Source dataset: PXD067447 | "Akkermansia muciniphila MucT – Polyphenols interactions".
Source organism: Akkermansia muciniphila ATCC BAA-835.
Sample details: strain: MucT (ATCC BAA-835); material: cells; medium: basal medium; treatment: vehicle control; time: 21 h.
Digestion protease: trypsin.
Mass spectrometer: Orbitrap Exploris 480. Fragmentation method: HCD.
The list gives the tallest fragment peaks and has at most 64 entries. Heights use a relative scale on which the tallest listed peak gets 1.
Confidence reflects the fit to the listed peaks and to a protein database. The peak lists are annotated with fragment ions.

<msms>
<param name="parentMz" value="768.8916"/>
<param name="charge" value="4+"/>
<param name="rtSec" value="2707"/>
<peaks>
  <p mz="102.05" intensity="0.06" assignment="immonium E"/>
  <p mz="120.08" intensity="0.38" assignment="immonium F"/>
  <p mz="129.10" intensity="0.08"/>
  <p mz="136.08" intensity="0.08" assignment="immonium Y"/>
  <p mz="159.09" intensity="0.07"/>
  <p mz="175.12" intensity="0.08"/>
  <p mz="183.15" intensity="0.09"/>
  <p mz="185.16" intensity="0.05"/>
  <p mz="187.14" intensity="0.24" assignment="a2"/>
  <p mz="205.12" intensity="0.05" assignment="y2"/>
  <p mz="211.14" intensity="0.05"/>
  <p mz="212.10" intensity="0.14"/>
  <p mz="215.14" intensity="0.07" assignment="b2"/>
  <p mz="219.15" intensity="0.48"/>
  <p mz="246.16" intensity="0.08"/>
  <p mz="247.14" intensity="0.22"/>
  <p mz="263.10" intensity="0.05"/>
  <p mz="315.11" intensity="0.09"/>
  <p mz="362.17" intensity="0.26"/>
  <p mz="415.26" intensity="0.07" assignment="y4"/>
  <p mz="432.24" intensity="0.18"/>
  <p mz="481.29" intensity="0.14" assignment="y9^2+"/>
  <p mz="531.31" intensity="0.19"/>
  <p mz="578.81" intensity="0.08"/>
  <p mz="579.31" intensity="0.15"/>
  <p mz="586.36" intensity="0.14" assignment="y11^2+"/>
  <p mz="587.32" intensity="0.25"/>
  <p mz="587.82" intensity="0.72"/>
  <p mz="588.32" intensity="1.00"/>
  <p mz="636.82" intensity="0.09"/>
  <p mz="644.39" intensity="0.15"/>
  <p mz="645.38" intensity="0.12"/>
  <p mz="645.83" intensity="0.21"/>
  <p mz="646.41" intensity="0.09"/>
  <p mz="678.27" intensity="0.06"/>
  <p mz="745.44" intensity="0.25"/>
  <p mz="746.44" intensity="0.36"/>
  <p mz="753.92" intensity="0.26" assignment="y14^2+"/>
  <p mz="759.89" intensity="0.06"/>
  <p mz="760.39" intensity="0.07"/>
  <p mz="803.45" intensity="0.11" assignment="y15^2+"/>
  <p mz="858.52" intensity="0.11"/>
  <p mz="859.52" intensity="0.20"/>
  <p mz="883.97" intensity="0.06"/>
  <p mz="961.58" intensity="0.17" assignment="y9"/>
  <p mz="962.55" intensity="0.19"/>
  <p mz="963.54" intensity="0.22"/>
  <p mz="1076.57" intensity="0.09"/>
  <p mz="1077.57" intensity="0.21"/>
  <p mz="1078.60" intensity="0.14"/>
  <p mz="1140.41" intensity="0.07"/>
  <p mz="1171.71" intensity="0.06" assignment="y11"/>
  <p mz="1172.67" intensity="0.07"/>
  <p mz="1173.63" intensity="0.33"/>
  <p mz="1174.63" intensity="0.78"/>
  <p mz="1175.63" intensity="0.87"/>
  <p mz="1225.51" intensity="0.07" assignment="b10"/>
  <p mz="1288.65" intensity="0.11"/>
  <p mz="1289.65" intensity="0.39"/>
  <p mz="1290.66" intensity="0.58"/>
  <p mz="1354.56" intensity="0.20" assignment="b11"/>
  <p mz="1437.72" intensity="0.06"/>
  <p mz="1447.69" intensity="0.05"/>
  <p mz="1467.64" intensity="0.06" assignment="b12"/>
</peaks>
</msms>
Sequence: TIDGFHYEDFELVGYDPLPHIKAPISV [0.90]
Modified residues: none
Molecular formula: C145H210N32O42
Theoretical neutral mass: 3071.5280 Da
Precursor mass error: +3.0 ppm
Backbone bonds with an ion: 9 of 26
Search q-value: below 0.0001
Source protein: Thymidylate synthase (thyA, B2UP71)
Location: 245-271
Order not shown by the fragments: T1-I2, D3-F10, G14-D16, P17-L18, P19-A23, P24-I25, S26-V27
Looks chimeric with: VFDPNCLTIVWAR, 2+, precursor 767.40. Ions: 175.12 -> y1, 246.16 -> y2, 247.14 -> b2, 362.17 -> b3, 432.24 -> y3, 531.31 -> y4, 745.44 -> y6, 858.52 -> y7